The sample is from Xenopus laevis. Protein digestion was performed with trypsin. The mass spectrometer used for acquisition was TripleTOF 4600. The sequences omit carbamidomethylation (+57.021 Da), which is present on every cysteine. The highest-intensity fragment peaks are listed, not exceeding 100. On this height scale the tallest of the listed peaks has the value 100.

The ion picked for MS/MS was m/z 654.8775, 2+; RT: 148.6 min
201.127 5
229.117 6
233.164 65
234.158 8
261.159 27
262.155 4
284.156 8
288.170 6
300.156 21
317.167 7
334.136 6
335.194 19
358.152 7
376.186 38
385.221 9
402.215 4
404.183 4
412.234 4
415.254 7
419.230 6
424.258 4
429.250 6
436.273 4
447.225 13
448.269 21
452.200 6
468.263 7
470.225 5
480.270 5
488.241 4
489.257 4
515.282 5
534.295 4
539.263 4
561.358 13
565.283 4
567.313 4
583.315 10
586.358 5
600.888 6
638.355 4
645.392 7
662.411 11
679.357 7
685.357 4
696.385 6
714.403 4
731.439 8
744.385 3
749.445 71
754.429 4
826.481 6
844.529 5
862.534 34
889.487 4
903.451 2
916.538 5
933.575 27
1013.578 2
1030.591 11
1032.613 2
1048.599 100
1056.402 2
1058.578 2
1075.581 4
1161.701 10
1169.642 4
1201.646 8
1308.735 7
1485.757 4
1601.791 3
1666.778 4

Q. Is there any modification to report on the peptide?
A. The answer is no.

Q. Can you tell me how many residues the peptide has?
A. Peptide length = 12 residues.

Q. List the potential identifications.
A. FLDAISTLLTSK
Conf.: 99%

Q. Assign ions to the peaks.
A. [(335.194, "y3"), (448.269, "y4"), (561.358, "y5"), (662.411, "y6"), (749.445, "y7"), (862.534, "y8"), (933.575, "y9"), (1048.599, "y10"), (261.159, "b2"), (376.186, "b3"), (447.225, "b4"), (645.392, "y6-NH3"), (731.439, "y7-H2O"), (844.529, "y8-H2O"), (916.538, "y9-NH3"), (1030.591, "y10-H2O"), (233.164, "a2"), (419.230, "a4"), (300.156, "internal-LDA"), (415.254, "internal-ISTL")]

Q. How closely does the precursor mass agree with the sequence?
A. The calculated value is m/z 654.8741, and the resulting error is +5.2 ppm.

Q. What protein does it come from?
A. Globin domain-containing protein (XELAEV_18045092mg, A0A974H405), residues 129 to 140.

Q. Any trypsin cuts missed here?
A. No, none.